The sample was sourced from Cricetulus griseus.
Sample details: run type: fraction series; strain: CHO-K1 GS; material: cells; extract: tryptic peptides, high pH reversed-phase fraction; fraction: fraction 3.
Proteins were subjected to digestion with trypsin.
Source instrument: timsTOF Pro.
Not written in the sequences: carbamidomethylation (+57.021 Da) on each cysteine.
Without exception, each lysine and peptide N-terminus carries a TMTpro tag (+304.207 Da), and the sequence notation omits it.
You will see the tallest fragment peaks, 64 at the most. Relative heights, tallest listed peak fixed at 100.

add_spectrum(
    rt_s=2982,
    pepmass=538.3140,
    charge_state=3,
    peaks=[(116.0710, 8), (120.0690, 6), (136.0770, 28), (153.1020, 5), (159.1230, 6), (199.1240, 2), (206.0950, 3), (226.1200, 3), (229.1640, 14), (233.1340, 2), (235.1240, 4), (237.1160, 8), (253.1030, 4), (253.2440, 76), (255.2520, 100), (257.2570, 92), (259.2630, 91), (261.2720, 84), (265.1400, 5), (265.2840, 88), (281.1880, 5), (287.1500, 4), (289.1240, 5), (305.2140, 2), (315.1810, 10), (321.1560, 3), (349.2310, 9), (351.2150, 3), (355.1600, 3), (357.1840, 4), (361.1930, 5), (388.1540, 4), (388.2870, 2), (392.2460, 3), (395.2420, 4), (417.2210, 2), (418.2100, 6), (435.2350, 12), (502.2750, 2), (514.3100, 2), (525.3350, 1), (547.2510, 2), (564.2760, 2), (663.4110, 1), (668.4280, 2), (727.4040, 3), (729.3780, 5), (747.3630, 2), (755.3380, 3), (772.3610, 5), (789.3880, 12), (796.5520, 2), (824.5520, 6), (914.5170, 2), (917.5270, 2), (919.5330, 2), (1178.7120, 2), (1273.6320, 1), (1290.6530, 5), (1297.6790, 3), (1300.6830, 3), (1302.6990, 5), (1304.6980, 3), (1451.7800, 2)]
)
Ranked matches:
1. SKPQEPYR (prob. 0.90)
Molecular formula: C60[13C]14H119N15[15N]4O20
Theoretical neutral mass: 1611.9230 Da
Mass error: -1.7 ppm
Intensity explained: 11%
Backbone bonds with an ion: 4 of 7
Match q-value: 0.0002
Measured neutral mass: 1611.920 Da
Stretches of unproven order: P3-Q4, P6-R8
Annotated peaks:
y3	435.24
y4	564.28
y6	789.39
b1	392.25
b2	824.55
b4++	525.34
b5	1178.71
y2-NH3	321.16
y3-H2O	417.22
y3-NH3	418.21
y4-NH3	547.25
y6-NH3	772.36
a2	796.55
imm. Y	136.08
intact tag	305.21